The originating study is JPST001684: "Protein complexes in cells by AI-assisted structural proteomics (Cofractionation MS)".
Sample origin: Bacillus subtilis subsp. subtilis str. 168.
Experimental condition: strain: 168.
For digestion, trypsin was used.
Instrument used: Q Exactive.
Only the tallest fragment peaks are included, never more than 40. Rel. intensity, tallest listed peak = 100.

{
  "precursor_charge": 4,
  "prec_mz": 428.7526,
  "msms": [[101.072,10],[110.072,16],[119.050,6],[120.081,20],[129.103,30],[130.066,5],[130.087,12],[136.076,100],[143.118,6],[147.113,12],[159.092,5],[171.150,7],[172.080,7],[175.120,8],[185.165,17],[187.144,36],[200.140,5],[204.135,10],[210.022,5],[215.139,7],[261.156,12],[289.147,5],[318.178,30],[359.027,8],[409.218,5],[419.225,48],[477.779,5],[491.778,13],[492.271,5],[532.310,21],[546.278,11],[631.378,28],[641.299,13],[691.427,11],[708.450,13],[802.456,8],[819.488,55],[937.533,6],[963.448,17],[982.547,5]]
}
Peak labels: 147.113 = y1 +K | 204.135 = y2 +G | 261.156 = y3 +G | 318.178 = y4 +G | 419.225 = y5 +T | 532.310 = y6 +I | 631.378 = y7 +V | 691.427 = b7 | 819.488 = b8 +Q | 982.547 = b9 +Y | 491.778 = b9^2 | 129.103 = y1-H2O | 130.087 = y1-NH3 | 802.456 = b8-NH3 | 187.144 = int IT-CO | 215.139 = int IT | 101.072 = imm(Q) | 110.072 = imm(H) | 136.076 = imm(Y)
Candidates, best first: {"KIHALGAQYVVITGGGK": "99%"}
Modified residues: none; Formula: C78H130N22O21; Monoisotopic mass: 1710.9781 Da; Precursor error: +1.9 ppm; Bond coverage: 10 of 16; Neutral mass: 1710.981 Da; Stretches of unproven order: K1-A7